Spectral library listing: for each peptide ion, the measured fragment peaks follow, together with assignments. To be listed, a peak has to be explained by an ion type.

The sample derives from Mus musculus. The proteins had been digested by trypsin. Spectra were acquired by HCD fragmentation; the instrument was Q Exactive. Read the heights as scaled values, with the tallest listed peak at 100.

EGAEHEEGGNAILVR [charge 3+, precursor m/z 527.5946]
1. 102.055 13 a1
2. 110.072 6 imm H
3. 115.051 2 int. GG
4. 157.133 6 int. AI-CO
5. 158.092 5 y1-NH3
6. 169.061 5 b2-H2O
7. 172.072 3 int. GN
8. 175.119 26 y1
9. 185.128 3 int. AI
10. 185.165 4 int. LV-CO
11. 186.087 3 int. NA
12. 187.071 3 b2
13. 199.180 3 int. IL-CO
14. 213.159 3 int. LV
15. 227.176 2 int. IL
16. 229.093 4 int. GGN
17. 240.098 2 b3-H2O
18. 250.682 3 y4++
19. 257.161 4 y2-NH3
20. 267.108 4 int. EH
21. 274.187 19 y2
22. 370.244 4 y3-NH3
23. 387.271 100 y3
24. 411.158 3 b8-H2O++
25. 500.355 40 y4
26. 506.200 9 b5-H2O
27. 524.209 2 b5
28. 532.208 8 b11-H2O++
29. 571.393 17 y5
30. 597.812 2 y11++
31. 635.240 10 b6-H2O
32. 653.249 2 b6
33. 685.432 4 y6
34. 726.357 3 y14++
35. 742.457 2 y7
36. 764.283 12 b7-H2O
37. 799.480 2 y8
38. 821.306 8 b8-H2O
39. 878.329 10 b9-H2O
40. 896.343 4 b9
41. 928.517 2 y9
42. 992.371 16 b10-H2O
43. 1010.382 3 b10
44. 1063.409 11 b11-H2O
45. 1081.416 3 b11
Confidence: 0.99

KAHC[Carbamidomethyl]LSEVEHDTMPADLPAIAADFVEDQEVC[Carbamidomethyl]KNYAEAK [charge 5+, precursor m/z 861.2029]
1. 110.072 5 imm H
2. 120.081 10 imm F
3. 129.102 7 y1-H2O
4. 141.102 21 int. PA-CO
5. 147.113 5 y1
6. 169.097 49 int. PA
7. 185.129 6 int. AI
8. 218.150 17 y2
9. 258.108 4 int. QE
10. 263.103 4 int. DF
11. 282.181 20 int. LPA
12. 284.124 32 int. PAD
13. 334.139 5 int. ADF
14. 347.191 6 y3
15. 353.218 11 int. PAIA
16. 397.208 7 int. PADL
17. 418.229 6 y4
18. 539.284 5 int. PAIAAD
19. 581.293 5 y5
20. 607.934 15 b16+++
21. 645.629 5 b17+++
22. 653.796 4 b11++
23. 677.983 5 b18+++
24. 704.318 13 b12++
25. 727.833 5 y12++
26. 760.835 9 b13-H2O++
27. 769.840 38 b13++
28. 790.042 32 y21+++
29. 792.353 11 y13++
30. 841.889 13 y14++
31. 853.886 7 b15++
32. 902.395 7 b16-H2O++
33. 911.399 100 b16++
34. 915.423 17 y15++
35. 958.939 8 b17-H2O++
36. 967.940 100 b17++
37. 972.936 26 y16++
38. 983.460 8 y8
39. 1008.455 42 y17++
40. 1043.975 52 y18++
41. 1051.985 29 b19++
42. 1082.524 5 y9
43. 1100.516 26 y19++
44. 1136.033 14 y20++
45. 1184.561 35 y21++
46. 1211.574 4 y10
47. 1339.632 4 y11
48. 1454.666 5 y12
49. 1538.671 6 b13
50. 1583.693 5 y13
Confidence: 0.99

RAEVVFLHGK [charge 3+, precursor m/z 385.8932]
1. 110.072 51 imm H
2. 120.081 69 imm F
3. 129.102 26 y1-H2O
4. 204.134 26 y2
5. 228.146 9 b2
6. 341.192 50 y3
7. 357.189 67 b3
8. 428.261 29 a4
9. 454.275 26 y4
10. 456.256 100 b4
11. 555.325 26 b5
12. 601.344 41 y5
Confidence: 0.99

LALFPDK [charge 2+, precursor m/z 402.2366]
1. 120.081 10 imm F
2. 129.102 6 y1-H2O
3. 130.086 5 y1-NH3
4. 147.113 13 y1
5. 157.134 55 a2
6. 185.092 1 int. PD-CO
7. 185.128 38 b2
8. 213.087 8 int. PD
9. 217.134 3 int. FP-CO
10. 233.165 8 int. LF-CO
11. 244.130 1 y2-H2O
12. 245.129 2 int. FP
13. 261.160 4 int. LF
14. 262.140 11 y2
15. 298.213 3 b3
16. 332.196 2 int. ALF
17. 341.182 8 y3-H2O
18. 359.192 100 y3
19. 360.154 3 int. FPD
20. 488.251 3 y4-H2O
21. 506.261 23 y4
22. 619.345 22 y5
23. 690.381 25 y6
Confidence: 0.99